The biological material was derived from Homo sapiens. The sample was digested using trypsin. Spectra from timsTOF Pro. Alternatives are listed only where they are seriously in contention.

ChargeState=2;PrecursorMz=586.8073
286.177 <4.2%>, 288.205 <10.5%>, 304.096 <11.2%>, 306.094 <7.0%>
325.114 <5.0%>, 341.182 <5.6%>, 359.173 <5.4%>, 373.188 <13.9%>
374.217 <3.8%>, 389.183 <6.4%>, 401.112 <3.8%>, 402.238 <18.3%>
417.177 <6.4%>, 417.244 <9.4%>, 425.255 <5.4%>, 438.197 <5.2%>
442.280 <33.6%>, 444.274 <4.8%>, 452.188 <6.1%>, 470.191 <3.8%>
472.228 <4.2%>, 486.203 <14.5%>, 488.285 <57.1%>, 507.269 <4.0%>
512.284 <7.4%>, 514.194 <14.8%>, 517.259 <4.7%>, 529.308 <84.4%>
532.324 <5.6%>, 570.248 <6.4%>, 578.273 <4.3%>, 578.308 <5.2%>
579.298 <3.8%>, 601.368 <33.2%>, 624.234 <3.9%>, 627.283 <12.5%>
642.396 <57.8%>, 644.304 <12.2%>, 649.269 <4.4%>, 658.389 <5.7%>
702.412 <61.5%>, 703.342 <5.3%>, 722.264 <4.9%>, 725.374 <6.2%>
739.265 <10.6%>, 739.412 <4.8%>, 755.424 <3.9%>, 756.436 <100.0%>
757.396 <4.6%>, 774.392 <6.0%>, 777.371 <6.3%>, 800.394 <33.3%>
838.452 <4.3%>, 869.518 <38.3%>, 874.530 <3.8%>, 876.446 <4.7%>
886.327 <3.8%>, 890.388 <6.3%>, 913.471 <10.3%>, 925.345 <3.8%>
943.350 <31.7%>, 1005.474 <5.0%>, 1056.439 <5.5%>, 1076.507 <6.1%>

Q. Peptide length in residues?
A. 11 residues in total.

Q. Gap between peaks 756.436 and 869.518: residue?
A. The gap is 113.082, which matches leucine or isoleucine (L/I), residue mass 113.084.

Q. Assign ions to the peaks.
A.
y4+	442.280
y5+ +S	529.308
y6+ +I	642.396
y7+ +N	756.436
y8+ +L	869.518
b3+ +N(+0.98)GM	304.096
b4+ +L	417.177
b6+ +NI	644.304
y4-NH3+	425.255
y5-NH3+	512.284
y7-NH3+	739.412
b5-NH3+	514.194
b6-NH3+	627.283
a4+	389.183
int MLN	359.173

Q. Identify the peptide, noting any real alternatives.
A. N(+0.98)GMLNISPIGR
Probability: 0.95